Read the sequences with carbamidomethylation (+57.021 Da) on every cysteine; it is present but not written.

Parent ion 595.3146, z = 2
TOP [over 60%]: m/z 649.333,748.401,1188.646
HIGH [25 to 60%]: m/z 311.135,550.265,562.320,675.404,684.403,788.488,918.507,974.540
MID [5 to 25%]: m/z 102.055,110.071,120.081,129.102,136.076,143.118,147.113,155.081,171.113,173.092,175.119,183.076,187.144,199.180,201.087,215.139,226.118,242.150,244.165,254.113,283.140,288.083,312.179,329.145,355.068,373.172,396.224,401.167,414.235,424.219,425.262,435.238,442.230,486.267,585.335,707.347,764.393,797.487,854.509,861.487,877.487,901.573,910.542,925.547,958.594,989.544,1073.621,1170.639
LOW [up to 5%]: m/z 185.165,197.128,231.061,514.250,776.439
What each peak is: a1+ (102.055); int GL-CO (143.118); int GL (171.113); a2+ (173.092); y1+ (175.119); b2-H2O+ (183.076); b2+ (201.087); int AGL (242.150); b3-H2O+ (254.113); b4-H2O+ (311.135); b4+ (329.145); a5+ (414.235); b5-H2O+ (424.219); y3+ (435.238); b5+ (442.230); y9-H2O++ (486.267); y4+ (550.265); y5-CH4SO+ (585.335); y5+ (649.333); y6-CH4SO+ (684.403); y6+ (748.401); y7-CH4SO+ (797.487); y8-CH4SO+ (854.509); y7+ (861.487); y8+ (918.507); y9-CH4SO+ (925.547); y9+ (989.544)
Match: EAAGLVVDM[Oxidation]IR
Est. probability: 0.99
Alternative assignments: none close
Modifications: oxidation on M9
Bond coverage: 8 of 10
Neutral mass: 1188.615 Da
Order not fixed by the main ion series: E1-A2, M9-I10

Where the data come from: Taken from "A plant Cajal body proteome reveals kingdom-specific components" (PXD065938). Origin (species): Nicotiana benthamiana. The sample: material: leaf nuclear fractions and isolated Cajal bodies; extract: fluorescence-activated sorted nuclei and particles, crosslink reversed; method: label-free, Orbitrap Exploris 480, top20 HCD; pooled peak list. Proteins were subjected to digestion with trypsin. The peak lists were processed by MaxQuant, which moves fragments of known charge to their 1+ m/z.